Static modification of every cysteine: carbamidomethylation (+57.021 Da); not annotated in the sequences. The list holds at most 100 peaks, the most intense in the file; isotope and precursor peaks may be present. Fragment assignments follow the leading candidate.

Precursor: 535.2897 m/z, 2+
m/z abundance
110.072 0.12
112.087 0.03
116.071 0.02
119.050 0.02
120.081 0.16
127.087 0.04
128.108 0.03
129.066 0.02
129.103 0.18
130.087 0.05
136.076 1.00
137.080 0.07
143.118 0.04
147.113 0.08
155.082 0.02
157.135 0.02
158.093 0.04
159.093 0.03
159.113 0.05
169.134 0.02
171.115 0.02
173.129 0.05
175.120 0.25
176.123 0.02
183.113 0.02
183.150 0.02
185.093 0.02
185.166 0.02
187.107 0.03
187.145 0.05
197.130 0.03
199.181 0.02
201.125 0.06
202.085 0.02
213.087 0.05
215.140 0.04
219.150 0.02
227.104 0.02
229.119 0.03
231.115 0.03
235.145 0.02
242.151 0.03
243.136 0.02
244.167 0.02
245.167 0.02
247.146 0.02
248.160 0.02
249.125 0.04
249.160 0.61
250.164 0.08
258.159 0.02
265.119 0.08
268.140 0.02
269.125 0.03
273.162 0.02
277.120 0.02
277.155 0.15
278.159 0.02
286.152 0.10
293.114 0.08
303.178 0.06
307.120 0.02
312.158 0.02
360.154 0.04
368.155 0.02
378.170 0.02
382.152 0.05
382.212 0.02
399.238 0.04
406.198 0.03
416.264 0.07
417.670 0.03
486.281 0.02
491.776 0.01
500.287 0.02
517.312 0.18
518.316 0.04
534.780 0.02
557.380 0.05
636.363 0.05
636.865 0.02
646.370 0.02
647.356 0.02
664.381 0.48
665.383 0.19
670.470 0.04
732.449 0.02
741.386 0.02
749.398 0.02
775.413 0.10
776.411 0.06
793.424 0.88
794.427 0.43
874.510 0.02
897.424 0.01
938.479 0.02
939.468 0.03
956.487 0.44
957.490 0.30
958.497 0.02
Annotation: 175.12 is y1 +R, 303.18 is y2 +Q, 416.26 is y3 +L, 517.31 is y4 +T, 664.38 is y5 +F, 793.42 is y6 +E, 956.49 is y7 +Y, 277.16 is b2 +IY, 406.20 is b3 +E, 158.09 is y1-NH3, 286.15 is y2-NH3, 399.24 is y3-NH3, 500.29 is y4-NH3, 646.37 is y5-H2O, 647.36 is y5-NH3, 775.41 is y6-H2O, 938.48 is y7-H2O, 939.47 is y7-NH3, 249.16 is a2, 187.15 is int TL-CO, 197.13 is int TL-H2O, 215.14 is int TL, 231.12 is int FT-H2O, 242.15 is int LQ, 249.13 is int FT, 265.12 is int YE-CO, 277.12 is int EF, 293.11 is int YE, 360.15 is int EFT-H2O, 378.17 is int EFT, 112.09 is immonium R-NH3, 120.08 is immonium F, 136.08 is immonium Y, 137.08 is immonium Y 13C, 176.12 is y1 13C, 250.16 is a2 13C, 278.16 is b2 13C, 518.32 is y4 13C, 665.38 is y5 13C, 776.41 is y6-H2O 13C, 794.43 is y6 13C, 957.49 is y7 13C, 958.50 is y7 13C2
Rank 1: IYEFTLQR
Confidence: high, 99%
Also possible: n/a
Modifications: none | Formula: C50H76N12O14 | Calculated mass: 1068.5604 Da | Error: +4.2 ppm | Intensity explained: 79% | Bond coverage: 7 of 7 | Protein match: Unconventional myosin-Ib (MYO1B, O43795) | Residues: 869-876 | Order taken from the database: none

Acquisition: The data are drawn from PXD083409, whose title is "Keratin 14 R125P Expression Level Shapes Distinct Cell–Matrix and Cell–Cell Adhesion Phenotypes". Sample from Homo sapiens. Conditions of this sample: material: integrin adhesion complexes from keratinocytes; time: 72 h culture; extract: DTBP-crosslinked integrin adhesion complex isolation, in-gel trypsin digestion. Digest: trypsin. Analysis was carried out on Q Exactive HF.